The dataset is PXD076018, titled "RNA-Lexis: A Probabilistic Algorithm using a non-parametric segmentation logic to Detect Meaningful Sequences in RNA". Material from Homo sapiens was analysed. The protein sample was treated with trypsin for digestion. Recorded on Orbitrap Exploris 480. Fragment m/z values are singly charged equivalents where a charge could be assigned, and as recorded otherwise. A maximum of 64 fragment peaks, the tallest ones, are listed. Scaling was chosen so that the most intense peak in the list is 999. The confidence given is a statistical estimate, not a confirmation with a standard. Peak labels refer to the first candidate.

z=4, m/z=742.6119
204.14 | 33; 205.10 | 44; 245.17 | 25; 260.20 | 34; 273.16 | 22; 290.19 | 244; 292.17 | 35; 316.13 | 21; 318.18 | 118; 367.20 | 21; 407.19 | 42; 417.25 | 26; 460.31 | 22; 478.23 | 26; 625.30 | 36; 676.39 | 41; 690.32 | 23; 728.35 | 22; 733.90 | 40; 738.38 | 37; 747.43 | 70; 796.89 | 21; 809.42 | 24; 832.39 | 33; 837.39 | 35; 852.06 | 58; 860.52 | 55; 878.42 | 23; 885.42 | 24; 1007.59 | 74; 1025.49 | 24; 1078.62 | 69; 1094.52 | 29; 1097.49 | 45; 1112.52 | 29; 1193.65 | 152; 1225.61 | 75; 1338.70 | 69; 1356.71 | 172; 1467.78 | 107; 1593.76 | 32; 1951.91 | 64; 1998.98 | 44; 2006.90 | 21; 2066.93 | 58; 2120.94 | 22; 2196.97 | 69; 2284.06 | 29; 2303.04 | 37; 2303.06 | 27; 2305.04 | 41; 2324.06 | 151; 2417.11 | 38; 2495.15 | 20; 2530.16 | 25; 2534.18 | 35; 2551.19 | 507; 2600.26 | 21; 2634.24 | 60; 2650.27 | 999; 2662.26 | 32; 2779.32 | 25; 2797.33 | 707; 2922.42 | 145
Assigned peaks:
  204.14 y2 +GK
  367.20 y3 +Y
  728.35 y11^2+
  796.89 y12^2+ +H
  1951.91 y15 +TEE
  2066.93 y16 +D
  2324.06 y18 +KE
  2551.19 y21 +GGI
  2650.27 y22 +V
  2797.33 y23 +F
  318.18 b2 +(cam)-IF
  417.25 b3 +V
  478.23 y4-NH3
  2534.18 y21-NH3
  2779.32 y23-H2O
  290.19 a2
Candidate sequences:
1. (cam)-IFVGGIKEDTEEHHLRDYFEQYGK, speculative
Measured neutral mass: 2966.418 Da